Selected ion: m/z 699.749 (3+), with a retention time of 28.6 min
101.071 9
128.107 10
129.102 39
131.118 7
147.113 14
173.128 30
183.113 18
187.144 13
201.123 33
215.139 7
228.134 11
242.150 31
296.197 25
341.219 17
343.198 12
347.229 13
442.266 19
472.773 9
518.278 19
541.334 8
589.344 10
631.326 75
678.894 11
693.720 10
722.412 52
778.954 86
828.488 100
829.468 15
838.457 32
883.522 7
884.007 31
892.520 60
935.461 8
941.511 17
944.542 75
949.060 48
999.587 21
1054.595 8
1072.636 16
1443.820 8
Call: VTLQVISNGLKPAQTTVTVK (prob. 99%)
Modified residues: none
Chemical formula: C93H165N25O29
Monoisotopic mass: 2096.2205 Da
Explained intensity: 78%
Backbone bonds with an ion: 11 of 19
Protein's organism: Akkermansia muciniphila
Interpreted peaks: 101.071: immonium Q, 129.102: y(1)-H2O, 147.113: y(1), 173.128: a(2), 183.113: b(2)-H2O, 201.123: b(2), 215.139: y(4)-NH3++, 228.134: int(QV), 242.150: int(LQ), 296.197: b(3)-H2O, 341.219: int(LQV), 343.198: int(TLQ), 347.229: y(3), 442.266: b(4), 472.773: y(9)++, 541.334: b(5), 678.894: y(13)++, 722.412: y(14)++, 778.954: y(15)++, 828.488: y(16)++, 884.007: y(17)-NH3++, 892.520: y(17)++, 944.542: y(9), 949.060: y(18)++, 999.587: y(19)++, 1072.636: y(10), 1443.820: y(14)

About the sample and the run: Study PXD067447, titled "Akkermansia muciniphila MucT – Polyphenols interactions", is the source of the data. Species sampled: Akkermansia muciniphila ATCC BAA-835. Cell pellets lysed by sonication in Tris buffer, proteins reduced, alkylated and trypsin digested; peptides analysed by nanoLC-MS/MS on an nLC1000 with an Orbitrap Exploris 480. Enzyme: trypsin. Recorded with HCD fragmentation (instrument: Orbitrap Exploris 480).